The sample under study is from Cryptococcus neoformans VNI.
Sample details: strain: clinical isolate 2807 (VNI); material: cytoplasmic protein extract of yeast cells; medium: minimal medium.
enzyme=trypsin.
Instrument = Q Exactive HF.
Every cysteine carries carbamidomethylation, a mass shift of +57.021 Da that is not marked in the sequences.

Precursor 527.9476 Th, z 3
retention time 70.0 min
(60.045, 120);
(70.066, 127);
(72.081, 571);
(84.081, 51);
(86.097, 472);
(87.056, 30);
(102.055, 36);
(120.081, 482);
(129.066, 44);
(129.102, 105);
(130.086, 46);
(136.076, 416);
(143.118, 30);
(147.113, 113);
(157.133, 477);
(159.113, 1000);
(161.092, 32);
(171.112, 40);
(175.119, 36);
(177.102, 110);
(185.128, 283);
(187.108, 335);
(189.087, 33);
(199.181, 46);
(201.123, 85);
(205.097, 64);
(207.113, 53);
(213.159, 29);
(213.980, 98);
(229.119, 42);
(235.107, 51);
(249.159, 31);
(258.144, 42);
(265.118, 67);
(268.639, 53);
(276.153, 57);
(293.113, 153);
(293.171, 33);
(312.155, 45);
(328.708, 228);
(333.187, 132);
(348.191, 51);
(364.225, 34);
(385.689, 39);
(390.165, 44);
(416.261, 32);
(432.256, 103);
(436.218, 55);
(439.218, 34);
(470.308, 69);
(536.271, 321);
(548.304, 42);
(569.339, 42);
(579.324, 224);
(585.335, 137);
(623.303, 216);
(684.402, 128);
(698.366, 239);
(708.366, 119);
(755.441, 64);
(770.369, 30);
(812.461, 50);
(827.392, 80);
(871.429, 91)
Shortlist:
#1 SVIREVAGFSPYEK	99%
PTMs: none
Monoisotopic mass: 1580.8199 Da
Explained intensity: 73%
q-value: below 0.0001
Protein: 60S ribosomal protein L36 (CNAG_03510, J9VR33)
Observed mass: 1580.821 Da
Order not fixed by the main ion series: S1-V2, I3-E5
Ions assigned: 60.05 [a1], 70.07 [P immonium], 72.08 [V immonium], 84.08 [K-NH3 immonium], 86.10 [L/I immonium], 102.06 [E immonium], 120.08 [F immonium], 129.07 [AG internal], 129.10 [y1-H2O], 130.09 [y1-NH3], 136.08 [Y immonium], 143.12 [VA-CO internal], 147.11 [y1], 159.11 [a2], 171.11 [VA internal], 177.10 [GF-CO internal], 187.11 [b2], 201.12 [EV-CO internal], 205.10 [GF internal], 207.11 [FS-CO internal], 213.16 [VI internal], 229.12 [EV internal], 235.11 [FS internal], 258.14 [y2-H2O], 265.12 [YE-CO internal], 268.64 [y4++], 276.15 [y2], 293.11 [YE internal], 293.17 [b5++], 312.16 [y5++], 385.69 [y6++], 390.17 [PYE internal], 439.22 [y3], 536.27 [y4], 585.34 [b5], 623.30 [y5], 684.40 [b6], 698.37 [y12++], 755.44 [b7], 770.37 [y6], 812.46 [b8], 827.39 [y7]
Probably mixed in: ALYEFVGTR/2 at m/z 528.28, with 175.12 [y1], 185.13 [b2], 333.19 [y3], 348.19 [b3], 432.26 [y4], 579.32 [y5], 708.37 [y6], 871.43 [y7]